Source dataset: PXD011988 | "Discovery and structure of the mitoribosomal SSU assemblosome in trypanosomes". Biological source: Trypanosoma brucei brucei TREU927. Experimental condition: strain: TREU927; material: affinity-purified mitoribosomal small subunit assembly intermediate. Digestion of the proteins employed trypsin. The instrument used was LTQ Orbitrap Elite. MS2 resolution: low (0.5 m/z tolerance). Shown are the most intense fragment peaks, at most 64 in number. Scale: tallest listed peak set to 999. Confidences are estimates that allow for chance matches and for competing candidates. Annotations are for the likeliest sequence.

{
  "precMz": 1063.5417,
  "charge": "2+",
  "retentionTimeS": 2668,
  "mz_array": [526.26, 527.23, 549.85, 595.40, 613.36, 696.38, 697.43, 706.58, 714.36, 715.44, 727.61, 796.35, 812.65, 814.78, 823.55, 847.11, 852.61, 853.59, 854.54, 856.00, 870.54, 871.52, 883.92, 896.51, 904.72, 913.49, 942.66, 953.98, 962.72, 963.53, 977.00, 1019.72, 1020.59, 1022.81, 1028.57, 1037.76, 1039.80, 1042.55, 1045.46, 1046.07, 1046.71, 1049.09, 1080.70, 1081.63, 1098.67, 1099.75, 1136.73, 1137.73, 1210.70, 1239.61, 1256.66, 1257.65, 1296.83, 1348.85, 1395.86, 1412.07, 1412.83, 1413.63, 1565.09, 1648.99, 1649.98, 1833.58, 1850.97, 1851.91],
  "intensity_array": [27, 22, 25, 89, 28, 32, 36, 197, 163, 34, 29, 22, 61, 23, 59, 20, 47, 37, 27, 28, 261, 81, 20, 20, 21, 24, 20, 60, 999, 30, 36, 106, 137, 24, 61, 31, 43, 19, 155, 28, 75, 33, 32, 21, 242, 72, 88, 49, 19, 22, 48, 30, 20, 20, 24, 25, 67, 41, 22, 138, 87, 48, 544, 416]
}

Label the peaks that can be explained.
mz,ion
714.36,y6
870.54,y7 +R
1098.67,y9 +LD
549.85,y9++
706.58,y12++ +VVD
812.65,y14++ +PD
856.00,y15++ +S
962.72,y17++ +VN
913.49,b9
1028.57,b10 +D
1256.66,b12 +LD
1412.83,b13 +R
1850.97,b17
696.38,y6-H2O
852.61,y7-H2O
1080.70,y9-H2O
796.35,b8-H2O
896.51,b9-NH3
1239.61,b12-NH3
871.52,y7 isotope
1099.75,y9 isotope
1257.65,b12 isotope
1851.91,b17 isotope

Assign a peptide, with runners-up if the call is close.
- SDVNSPDVVDLDRPLIDTR (99%)

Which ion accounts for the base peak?
The m/z 962.72 peak is y17++, meaning the last 17 residues (VNSPDVVDLDRPLIDTR), charge 2+.